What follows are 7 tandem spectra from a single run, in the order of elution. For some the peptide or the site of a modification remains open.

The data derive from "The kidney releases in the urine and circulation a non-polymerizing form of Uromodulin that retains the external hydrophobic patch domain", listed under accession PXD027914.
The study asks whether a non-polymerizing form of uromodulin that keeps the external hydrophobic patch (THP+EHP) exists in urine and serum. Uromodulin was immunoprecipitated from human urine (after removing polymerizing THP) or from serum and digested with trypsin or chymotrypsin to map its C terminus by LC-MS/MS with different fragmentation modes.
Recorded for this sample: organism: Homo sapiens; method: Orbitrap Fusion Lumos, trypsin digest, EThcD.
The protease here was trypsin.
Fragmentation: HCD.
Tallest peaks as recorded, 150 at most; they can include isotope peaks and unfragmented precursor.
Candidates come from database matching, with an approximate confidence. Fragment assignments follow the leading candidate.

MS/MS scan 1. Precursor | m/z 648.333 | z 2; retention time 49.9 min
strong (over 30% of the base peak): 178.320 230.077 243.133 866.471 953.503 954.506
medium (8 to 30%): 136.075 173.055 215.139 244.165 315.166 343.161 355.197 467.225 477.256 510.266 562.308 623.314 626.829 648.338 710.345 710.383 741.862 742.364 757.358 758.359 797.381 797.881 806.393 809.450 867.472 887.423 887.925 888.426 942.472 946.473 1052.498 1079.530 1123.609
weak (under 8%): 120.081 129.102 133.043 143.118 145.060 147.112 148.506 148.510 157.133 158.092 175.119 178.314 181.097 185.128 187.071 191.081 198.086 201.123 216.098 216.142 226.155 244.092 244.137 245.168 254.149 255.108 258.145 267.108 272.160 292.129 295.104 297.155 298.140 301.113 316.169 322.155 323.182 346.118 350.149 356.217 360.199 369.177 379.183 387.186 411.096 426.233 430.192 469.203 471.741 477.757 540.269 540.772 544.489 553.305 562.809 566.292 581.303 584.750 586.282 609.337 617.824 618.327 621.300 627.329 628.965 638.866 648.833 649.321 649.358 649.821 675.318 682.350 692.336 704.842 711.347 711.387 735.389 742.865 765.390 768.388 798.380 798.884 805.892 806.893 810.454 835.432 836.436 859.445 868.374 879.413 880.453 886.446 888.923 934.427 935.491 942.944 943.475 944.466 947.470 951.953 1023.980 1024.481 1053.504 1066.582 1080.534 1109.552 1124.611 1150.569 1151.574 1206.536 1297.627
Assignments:
- 147.112: y1 +K
- 244.165: y2 +P
- 510.266: y4 +HE
- 609.337: y5 +V
- 710.383: y6 +T
- 809.450: y7 +V
- 866.471: y8 +G
- 953.503: y9 +S
- 477.256: y9^2
- 1066.582: y10 +I
- 1123.609: y11 +G
- 562.308: y11^2
- 173.055: b1 +[Carbamyl]-E
- 230.077: b2 +G
- 343.161: b3 +I
- 430.192: b4 +S
- 586.282: b6 +GV
- 1052.498: b10
- 129.102: y1-H2O
- 226.155: y2-H2O
- 355.197: y3-H2O
- 935.491: y9-H2O
- 553.305: y11-H2O^2
- 469.203: b5-H2O
- 768.388: b8-H2O
- 145.060: a1
- 315.166: a3
- 201.123: IS internal
- 258.145: GIS internal
- 267.108: HE internal
- 467.225: TVHE internal
- 245.168: y2 M+1
- 316.169: a3 M+1
- 477.757: y9^2 M+1
- 562.809: y11^2 M+1
- 711.387: y6 M+1
- 810.454: y7 M+1
- 867.472: y8 M+1
- 954.506: y9 M+1
- 1053.504: b10 M+1
- 1124.611: y11 M+1
Peptide candidates:
1. [Carbamyl]-EGISGVTVHEPK [0.70]
2. [Carbamyl]-EGLSGVTVHEPK [0.20]

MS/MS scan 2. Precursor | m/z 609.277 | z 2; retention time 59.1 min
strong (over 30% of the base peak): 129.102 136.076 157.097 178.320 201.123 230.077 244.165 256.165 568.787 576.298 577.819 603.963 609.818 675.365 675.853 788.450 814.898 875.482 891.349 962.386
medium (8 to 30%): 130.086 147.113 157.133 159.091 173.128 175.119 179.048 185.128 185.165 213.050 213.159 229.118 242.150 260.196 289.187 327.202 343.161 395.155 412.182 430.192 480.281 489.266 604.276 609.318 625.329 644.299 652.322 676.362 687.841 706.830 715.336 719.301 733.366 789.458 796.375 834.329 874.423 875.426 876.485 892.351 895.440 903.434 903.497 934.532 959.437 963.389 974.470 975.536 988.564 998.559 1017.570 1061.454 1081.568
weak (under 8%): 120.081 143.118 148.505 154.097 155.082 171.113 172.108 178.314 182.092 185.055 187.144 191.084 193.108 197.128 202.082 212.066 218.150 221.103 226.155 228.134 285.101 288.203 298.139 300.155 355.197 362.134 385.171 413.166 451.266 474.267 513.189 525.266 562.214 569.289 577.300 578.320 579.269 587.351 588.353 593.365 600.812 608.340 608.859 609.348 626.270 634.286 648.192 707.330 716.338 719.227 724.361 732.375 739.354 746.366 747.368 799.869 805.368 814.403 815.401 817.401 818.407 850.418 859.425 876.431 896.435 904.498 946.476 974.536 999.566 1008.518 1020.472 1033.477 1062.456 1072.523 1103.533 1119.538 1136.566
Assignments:
- 147.113: y1 +K
- 244.165: y2 +P
- 604.276: y5 +AC[Carbamidomethyl]E
- 719.301: y6 +D
- 834.329: y7 +D
- 891.349: y8 +G
- 962.386: y9 +A
- 1061.454: y10 +V
- 157.097: b1 +[Carbamyl]-L
- 256.165: b2 +V
- 327.202: b3 +A
- 130.086: y1-NH3
- 226.155: y2-H2O
- 355.197: y3-H2O
- 129.102: a1
- 228.134: VAG internal
- 343.161: VAGD internal
- 892.351: y8 M+1
- 963.389: y9 M+1
- 1062.456: y10 M+1
Peptide candidates:
1. [Carbamyl]-LVAGDDAC[Carbamidomethyl]EPK [0.85]

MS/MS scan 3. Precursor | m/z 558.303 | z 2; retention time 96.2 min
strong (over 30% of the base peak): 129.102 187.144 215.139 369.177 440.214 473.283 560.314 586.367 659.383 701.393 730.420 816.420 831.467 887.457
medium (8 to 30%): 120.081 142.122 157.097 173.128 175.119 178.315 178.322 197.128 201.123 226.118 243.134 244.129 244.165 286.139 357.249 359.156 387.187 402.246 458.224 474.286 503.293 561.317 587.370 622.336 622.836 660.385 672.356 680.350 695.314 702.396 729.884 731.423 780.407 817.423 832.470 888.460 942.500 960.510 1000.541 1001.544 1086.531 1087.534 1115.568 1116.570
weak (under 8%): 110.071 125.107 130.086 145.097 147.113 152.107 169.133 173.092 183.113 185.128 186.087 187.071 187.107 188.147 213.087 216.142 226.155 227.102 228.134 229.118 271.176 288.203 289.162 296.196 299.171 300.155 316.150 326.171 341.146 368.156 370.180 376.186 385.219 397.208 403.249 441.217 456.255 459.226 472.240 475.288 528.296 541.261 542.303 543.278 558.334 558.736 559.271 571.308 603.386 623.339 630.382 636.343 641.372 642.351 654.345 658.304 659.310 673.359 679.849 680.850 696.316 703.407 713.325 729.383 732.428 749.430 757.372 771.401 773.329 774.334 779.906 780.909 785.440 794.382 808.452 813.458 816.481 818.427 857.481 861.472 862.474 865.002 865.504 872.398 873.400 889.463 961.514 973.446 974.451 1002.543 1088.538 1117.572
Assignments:
- 175.119: y1 +R
- 288.203: y2 +I
- 402.246: y3 +N
- 473.283: y4 +A
- 586.367: y5 +I
- 701.393: y6 +D
- 816.420: y7 +D
- 887.457: y8 +A
- 1000.541: y9 +L
- 228.134: b2 +NL
- 299.171: b3 +A
- 385.219: y3-NH3
- 456.255: y4-NH3
- 271.176: a3
- 300.155: LAD internal
- 403.249: y3 M+1
- 474.286: y4 M+1
- 475.288: y4 M+2
- 587.370: y5 M+1
- 702.396: y6 M+1
- 817.423: y7 M+1
- 818.427: y7 M+2
- 888.460: y8 M+1
- 889.463: y8 M+2
- 1001.544: y9 M+1
- 1002.543: y9 M+2
Peptide candidates:
1. NLADDIANIR via the M+1 peak [0.75]
2. N[Deamidated]LADDIANIR [0.15]

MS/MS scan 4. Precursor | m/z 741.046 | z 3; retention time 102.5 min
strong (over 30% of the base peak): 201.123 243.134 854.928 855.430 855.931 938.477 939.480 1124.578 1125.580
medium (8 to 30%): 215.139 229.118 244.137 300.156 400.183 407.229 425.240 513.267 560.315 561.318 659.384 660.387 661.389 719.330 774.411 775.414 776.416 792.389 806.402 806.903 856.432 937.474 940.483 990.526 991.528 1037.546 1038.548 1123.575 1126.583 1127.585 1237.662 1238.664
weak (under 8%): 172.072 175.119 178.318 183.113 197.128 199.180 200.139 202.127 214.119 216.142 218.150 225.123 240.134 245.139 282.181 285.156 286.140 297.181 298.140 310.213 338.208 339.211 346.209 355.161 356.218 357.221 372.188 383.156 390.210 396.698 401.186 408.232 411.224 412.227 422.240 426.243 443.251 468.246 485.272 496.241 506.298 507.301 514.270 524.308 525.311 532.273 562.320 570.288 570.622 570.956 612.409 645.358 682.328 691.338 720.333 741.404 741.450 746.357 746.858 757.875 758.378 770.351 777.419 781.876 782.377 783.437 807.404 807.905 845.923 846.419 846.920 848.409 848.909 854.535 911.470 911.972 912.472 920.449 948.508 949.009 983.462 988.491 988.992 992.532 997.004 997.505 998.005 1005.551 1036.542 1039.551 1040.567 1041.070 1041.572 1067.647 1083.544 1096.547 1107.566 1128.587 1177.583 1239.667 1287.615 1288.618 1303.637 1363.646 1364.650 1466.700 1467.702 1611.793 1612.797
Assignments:
- 218.150: y2 +AK
- 346.209: y3 +Q
- 532.273: y5 +GE
- 645.358: y6 +L
- 990.526: y9 +PTF
- 1287.615: y11 +C[Carbamidomethyl]H
- 757.875: y13^2 +NI
- 1611.793: y14 +P
- 806.402: y14^2
- 854.928: y15^2 +P
- 911.470: y16^2 +L
- 997.004: y18^2 +GN
- 229.118: b2 +DL
- 286.140: b3 +G
- 400.183: b4 +N
- 513.267: b5 +L
- 200.139: y2-H2O
- 774.411: y7-H2O
- 845.923: y15-H2O^2
- 846.419: y15-NH3^2
- 988.491: y18-NH3^2
- 383.156: b4-NH3
- 496.241: b5-NH3
- 201.123: a2
- 372.188: a4
- 485.272: a5
- 285.156: LGN internal
- 300.156: LGE internal
- 422.240: NLPP internal
- 719.330: PPNIC[Carbamidomethyl]H internal
- 202.127: a2 M+1
- 401.186: b4 M+1
- 514.270: b5 M+1
- 720.333: PPNIC[Carbamidomethyl]H internal M+1
- 758.378: y13^2 M+1
- 806.903: y14^2 M+1
- 807.404: y14^2 M+2
- 807.905: y14^2 M+3
- 846.920: y15-NH3^2 M+1
- 855.430: y15^2 M+1
- 855.931: y15^2 M+2
- 856.432: y15^2 M+3
- 911.972: y16^2 M+1
- 912.472: y16^2 M+2
- 988.992: y18-NH3^2 M+1
- 991.528: y9 M+1
- 992.532: y9 M+2
- 997.505: y18^2 M+1
- 998.005: y18^2 M+2
- 1288.618: y11 M+1
- 1612.797: y14 M+1
Peptide candidates:
1. DLGNLPPNIC[Carbamidomethyl]HPTFLGEQAK [0.85]

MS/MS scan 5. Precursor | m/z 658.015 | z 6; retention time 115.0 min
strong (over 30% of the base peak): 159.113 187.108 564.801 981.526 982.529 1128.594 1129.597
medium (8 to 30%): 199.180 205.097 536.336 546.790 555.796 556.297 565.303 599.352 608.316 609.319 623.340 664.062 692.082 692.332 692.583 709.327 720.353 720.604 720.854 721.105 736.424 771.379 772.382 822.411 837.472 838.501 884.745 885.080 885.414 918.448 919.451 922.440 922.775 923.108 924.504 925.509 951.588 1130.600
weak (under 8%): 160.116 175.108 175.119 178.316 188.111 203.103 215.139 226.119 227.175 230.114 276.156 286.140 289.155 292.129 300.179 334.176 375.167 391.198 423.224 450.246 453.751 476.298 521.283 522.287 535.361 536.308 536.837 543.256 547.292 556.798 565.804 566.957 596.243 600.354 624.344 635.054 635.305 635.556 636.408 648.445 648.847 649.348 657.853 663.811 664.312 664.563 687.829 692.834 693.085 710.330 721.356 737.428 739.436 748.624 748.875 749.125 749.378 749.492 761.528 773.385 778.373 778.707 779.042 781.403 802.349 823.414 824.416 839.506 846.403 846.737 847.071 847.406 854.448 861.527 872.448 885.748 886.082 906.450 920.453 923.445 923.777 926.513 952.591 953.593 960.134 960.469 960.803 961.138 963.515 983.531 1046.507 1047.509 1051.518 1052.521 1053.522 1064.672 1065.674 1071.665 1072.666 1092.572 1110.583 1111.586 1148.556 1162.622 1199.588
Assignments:
- 175.119: y1 +R
- 599.352: y5
- 300.179: y5^2
- 1162.622: y10
- 781.403: y14^2
- 566.957: y15^3 +H
- 778.373: y21^3
- 846.403: y23^3 +GF
- 884.745: y24^3 +D
- 922.440: y25^3 +L
- 960.134: y26^3 +I
- 203.103: b2 +TT
- 739.436: b7
- 838.501: b8 +V
- 951.588: b9 +L
- 476.298: b9^2
- 1064.672: b10 +I
- 286.140: b3-H2O
- 175.108: a2
- 276.156: a3
- 657.853: p^6
- 600.354: y5 M+1
- 778.707: y21^3 M+1
- 779.042: y21^3 M+2
- 839.506: b8 M+1
- 846.737: y23^3 M+1
- 847.071: y23^3 M+2
- 847.406: y23^3 M+3
- 885.080: y24^3 M+1
- 885.414: y24^3 M+2
- 885.748: y24^3 M+3
- 922.775: y25^3 M+1
- 923.108: y25^3 M+2
- 923.445: y25^3 M+3
- 952.591: b9 M+1
- 953.593: b9 M+2
- 960.469: y26^3 M+1
- 960.803: y26^3 M+2
- 961.138: y26^3 M+3
- 1065.674: b10 M+1
Peptide candidates:
1. TTTPKPLVLIILDGFGHSESHHDNAVYSANKPVLDR via the M+1 peak [0.90]

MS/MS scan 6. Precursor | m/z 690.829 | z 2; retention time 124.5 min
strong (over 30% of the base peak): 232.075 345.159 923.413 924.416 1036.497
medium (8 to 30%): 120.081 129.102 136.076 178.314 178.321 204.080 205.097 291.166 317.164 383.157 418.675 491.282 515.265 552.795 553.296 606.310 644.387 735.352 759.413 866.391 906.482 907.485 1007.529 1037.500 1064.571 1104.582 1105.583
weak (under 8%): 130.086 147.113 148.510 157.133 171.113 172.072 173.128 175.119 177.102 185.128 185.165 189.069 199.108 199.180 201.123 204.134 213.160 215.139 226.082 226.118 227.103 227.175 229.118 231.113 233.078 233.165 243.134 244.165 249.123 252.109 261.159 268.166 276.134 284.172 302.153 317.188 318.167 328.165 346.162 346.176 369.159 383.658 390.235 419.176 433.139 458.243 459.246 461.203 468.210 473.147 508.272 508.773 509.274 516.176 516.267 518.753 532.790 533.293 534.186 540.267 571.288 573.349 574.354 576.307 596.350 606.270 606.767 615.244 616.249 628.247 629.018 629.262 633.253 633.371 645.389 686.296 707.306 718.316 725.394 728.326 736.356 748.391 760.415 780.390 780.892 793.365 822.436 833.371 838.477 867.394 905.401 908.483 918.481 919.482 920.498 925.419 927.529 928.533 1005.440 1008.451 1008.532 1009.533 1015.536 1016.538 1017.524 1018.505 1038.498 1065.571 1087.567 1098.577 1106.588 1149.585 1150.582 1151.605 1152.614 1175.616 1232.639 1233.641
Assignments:
- 147.113: y1 +K
- 204.134: y2 +G
- 291.166: y3 +S
- 390.235: y4 +V
- 491.282: y5 +T
- 606.310: y6 +D
- 735.352: y7 +E
- 866.391: y8 +M
- 923.413: y9 +G
- 1036.497: y10 +L
- 518.753: y10^2
- 1149.585: y11 +I
- 232.075: b2 +[Carbamyl]-GM
- 345.159: b3 +I
- 458.243: b4 +L
- 515.265: b5 +G
- 129.102: y1-H2O
- 130.086: y1-NH3
- 905.401: y9-H2O
- 204.080: a2
- 317.164: a3
- 171.113: LG internal
- 173.128: TV-CO internal
- 189.069: GM internal
- 199.180: IL-CO internal
- 201.123: TV internal
- 227.175: IL internal
- 302.153: LGM internal
- 433.139: GMED internal
- 233.078: b2 M+1
- 318.167: a3 M+1
- 346.162: b3 M+1
- 459.246: b4 M+1
- 516.267: b5 M+1
- 736.356: y7 M+1
- 867.394: y8 M+1
- 924.416: y9 M+1
- 925.419: y9 M+2
- 1037.500: y10 M+1
- 1038.498: y10 M+2
- 1150.582: y11 M+1
Peptide candidates:
1. [Carbamyl]-GMILGMEDTVSGK [0.90]

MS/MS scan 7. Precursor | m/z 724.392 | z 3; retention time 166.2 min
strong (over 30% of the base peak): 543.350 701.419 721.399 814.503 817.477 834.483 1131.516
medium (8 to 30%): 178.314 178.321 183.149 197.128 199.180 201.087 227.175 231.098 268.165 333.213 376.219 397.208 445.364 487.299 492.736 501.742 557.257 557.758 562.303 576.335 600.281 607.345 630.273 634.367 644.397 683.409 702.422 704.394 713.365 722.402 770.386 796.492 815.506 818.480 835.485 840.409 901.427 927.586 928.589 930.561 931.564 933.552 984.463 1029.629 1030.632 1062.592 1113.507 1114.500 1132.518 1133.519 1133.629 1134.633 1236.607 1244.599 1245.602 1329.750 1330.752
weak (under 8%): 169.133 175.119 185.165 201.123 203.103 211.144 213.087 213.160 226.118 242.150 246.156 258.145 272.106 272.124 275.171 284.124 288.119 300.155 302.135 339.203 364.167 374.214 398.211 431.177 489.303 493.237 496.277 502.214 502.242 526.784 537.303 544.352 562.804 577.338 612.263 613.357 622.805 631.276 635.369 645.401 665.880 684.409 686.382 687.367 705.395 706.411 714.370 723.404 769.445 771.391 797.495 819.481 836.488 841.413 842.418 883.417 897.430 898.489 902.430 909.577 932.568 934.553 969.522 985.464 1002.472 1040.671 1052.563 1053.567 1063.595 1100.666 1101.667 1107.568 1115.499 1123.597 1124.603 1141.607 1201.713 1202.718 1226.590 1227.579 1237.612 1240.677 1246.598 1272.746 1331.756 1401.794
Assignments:
- 175.119: y1 +R
- 246.156: y2 +A
- 374.214: y3 +Q
- 487.299: y4 +L
- 634.367: y5 +F
- 721.399: y6 +S
- 834.483: y7 +L
- 933.552: y8 +V
- 1062.592: y9 +E
- 1133.629: y10 +A
- 1329.750: y12 +PV
- 231.098: b2 +TE
- 302.135: b3 +A
- 431.177: b4 +E
- 840.409: b8
- 1107.568: b11 +PVA
- 1236.607: b12 +E
- 213.087: b2-H2O
- 284.124: b3-H2O
- 203.103: a2
- 268.165: PVA internal
- 300.155: VAE internal
- 397.208: PVAE internal
- 496.277: PVAEV internal
- 398.211: PVAE internal M+1
- 635.369: y5 M+1
- 722.402: y6 M+1
- 723.404: y6 M+2
- 835.485: y7 M+1
- 836.488: y7 M+2
- 841.413: b8 M+1
- 842.418: b8 M+2
- 934.553: y8 M+1
- 1063.595: y9 M+1
- 1134.633: y10 M+1
- 1237.612: b12 M+1
- 1330.752: y12 M+1
- 1331.756: y12 M+2
Peptide candidates:
1. TEAEPQALPVAEVLSFLQAR via the M+2 peak [0.99]